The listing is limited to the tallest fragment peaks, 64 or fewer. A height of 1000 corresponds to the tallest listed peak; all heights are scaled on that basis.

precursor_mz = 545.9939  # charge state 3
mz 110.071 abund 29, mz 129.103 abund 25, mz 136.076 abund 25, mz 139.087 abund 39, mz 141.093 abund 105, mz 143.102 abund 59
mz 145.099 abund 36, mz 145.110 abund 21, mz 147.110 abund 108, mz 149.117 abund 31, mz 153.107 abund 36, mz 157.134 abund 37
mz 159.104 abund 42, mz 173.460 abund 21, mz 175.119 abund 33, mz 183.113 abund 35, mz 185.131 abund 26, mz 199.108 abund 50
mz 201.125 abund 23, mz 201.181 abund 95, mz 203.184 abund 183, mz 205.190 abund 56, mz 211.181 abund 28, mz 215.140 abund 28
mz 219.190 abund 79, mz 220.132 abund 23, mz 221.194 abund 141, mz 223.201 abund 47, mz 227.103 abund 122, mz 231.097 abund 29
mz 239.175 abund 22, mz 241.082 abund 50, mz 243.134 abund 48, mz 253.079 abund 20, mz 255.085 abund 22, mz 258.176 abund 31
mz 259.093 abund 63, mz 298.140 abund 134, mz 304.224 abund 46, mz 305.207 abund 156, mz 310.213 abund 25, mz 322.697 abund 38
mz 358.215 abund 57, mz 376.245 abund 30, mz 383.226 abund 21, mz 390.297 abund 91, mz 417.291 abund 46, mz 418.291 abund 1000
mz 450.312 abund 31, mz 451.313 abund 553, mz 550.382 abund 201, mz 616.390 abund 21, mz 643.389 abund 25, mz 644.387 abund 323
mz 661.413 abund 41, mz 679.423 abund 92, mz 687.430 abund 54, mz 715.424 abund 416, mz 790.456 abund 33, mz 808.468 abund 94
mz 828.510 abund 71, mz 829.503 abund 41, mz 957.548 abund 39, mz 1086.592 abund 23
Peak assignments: 418.291: b1, 451.313: y1, 715.424: b4, 644.387: b3, 550.382: y2, 298.140: int(PEA), 227.103: int(PE), 808.468: y4, 679.423: y3, 390.297: a1, 828.510: b5, 259.093: int(EE), 687.430: a4, 241.082: int(EE-H2O), 199.108: int(PE-CO), 661.413: y3-H2O, 957.548: b6, 790.456: y4-H2O, 231.097: int(EE-CO), 1086.592: b7, 616.390: a3
Proposed peptide: (+304.21)-LPEAIEEVK(+304.21), near certain, 99%
Chemical formula: C60[13C]14H126N16[15N]2O22 | Precursor error: -6.5 ppm | Intensity explained: 63% | Cleavages seen: 7 of 8 | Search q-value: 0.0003 | Residues the ladder does not order: P2-E3

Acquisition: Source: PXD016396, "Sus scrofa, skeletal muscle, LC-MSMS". Sample from Sus scrofa domesticus. Recorded for this sample: run type: fraction series; strain: Duroc x Landrace x Large White crossbred; material: longissimus dorsi skeletal muscle; multiplexed diets: control (1.31% lysine), lysine deficiency (0.83% lysine), lysine rescue, pooled reference; fraction: 8. For digestion, trypsin was used. Data were collected with HCD fragmentation on Orbitrap Fusion.